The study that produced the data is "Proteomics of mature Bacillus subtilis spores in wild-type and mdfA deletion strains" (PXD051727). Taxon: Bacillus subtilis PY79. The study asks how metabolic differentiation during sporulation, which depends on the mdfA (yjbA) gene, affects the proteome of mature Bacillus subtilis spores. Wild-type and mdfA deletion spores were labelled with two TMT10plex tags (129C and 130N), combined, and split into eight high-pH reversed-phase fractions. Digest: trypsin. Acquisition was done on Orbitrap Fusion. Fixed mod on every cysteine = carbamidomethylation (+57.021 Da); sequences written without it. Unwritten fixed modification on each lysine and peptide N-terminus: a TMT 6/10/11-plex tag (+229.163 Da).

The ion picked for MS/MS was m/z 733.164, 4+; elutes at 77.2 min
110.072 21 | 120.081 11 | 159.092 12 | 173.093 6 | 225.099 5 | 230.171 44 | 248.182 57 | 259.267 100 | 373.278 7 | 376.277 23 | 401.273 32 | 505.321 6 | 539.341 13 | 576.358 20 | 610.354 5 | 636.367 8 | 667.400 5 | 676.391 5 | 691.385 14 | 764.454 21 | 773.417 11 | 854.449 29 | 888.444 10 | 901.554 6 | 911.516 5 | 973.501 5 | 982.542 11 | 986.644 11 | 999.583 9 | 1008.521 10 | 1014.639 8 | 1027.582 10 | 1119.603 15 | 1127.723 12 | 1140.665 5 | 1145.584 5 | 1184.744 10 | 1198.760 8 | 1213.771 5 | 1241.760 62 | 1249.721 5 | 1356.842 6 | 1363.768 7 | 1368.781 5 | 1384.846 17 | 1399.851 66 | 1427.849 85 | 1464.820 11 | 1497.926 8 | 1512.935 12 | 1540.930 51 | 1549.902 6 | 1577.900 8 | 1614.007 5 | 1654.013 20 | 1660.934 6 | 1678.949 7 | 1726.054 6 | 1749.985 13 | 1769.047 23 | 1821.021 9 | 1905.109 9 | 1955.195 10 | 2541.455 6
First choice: AFLN(deam)DKTNTITAAPTFPQYK
Estimated confidence: very likely
Lower-ranked matches: nothing close
Modifications: deamidation on N4
Chemical formula: C127[13C]12H216N27[15N]3O38
Calculated monoisotopic mass: 2928.6205 Da
Source protein: Histidinol-phosphate aminotransferase (hisC, A3F3G3)
Protein's organism: Bacillus subtilis
Stretches of unproven order: A1-N4, D5-T7, P14-T15
Peak annotations:
y1	376.277
y2	539.341
y3	667.400
y4	764.454
y5	911.516
b4	676.391
b7	1249.721
b8	1363.768
b9	1464.820
b10	1577.900
b11	1678.949
b12	1749.985
b13	1821.021
b11-H2O	1660.934
a10	1549.902
immonium F	120.081
tag ion	230.171